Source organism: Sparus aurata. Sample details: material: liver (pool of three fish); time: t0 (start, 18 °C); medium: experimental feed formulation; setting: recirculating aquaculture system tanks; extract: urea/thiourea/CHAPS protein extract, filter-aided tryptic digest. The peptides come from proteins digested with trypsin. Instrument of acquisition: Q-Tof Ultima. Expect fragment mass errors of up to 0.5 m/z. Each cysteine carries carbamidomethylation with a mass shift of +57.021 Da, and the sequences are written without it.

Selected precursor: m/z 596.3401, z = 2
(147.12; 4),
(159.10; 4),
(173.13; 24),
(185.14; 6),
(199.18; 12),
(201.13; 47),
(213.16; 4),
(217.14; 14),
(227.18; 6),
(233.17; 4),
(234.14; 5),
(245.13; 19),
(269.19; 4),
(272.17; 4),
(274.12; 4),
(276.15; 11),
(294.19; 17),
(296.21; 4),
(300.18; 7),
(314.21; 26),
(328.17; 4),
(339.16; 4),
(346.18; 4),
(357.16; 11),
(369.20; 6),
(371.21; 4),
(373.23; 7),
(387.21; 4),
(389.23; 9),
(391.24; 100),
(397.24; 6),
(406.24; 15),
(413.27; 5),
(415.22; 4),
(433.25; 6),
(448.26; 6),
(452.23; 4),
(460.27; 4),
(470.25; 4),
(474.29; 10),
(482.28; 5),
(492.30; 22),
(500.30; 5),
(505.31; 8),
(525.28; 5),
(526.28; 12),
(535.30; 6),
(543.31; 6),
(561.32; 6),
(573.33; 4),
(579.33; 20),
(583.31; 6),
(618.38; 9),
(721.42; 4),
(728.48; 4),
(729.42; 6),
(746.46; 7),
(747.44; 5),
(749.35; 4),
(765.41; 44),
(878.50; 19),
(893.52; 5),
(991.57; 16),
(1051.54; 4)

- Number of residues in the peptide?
  It contains 10 residues.

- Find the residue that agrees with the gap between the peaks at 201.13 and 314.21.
  Gap 113.08: leucine or isoleucine (L/I), residue mass 113.08.

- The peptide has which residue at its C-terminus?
  K, lysine.

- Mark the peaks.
  147.12 y1+ +K
294.19 y2+ +F
391.24 y3+ +P
492.30 y4+ +T
579.33 y5+ +S
765.41 y6+ +W
878.50 y7+ +I
991.57 y8+ +L
201.13 b2+ +TV
314.21 b3+ +L
276.15 y2-H2O+
373.23 y3-H2O+
474.29 y4-H2O+
561.32 y5-H2O+
296.21 b3-H2O+
173.13 a2+
159.10 Imm-W

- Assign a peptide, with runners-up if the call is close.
  #1 TVLIWSTPFK [very strong, 99%]

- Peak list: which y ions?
  y1, y2, y3, y4, y5, y6, y7 and y8.

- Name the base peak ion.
  Peak m/z 391.24 -> y3+: the last 3 residues (PFK), charge 1+.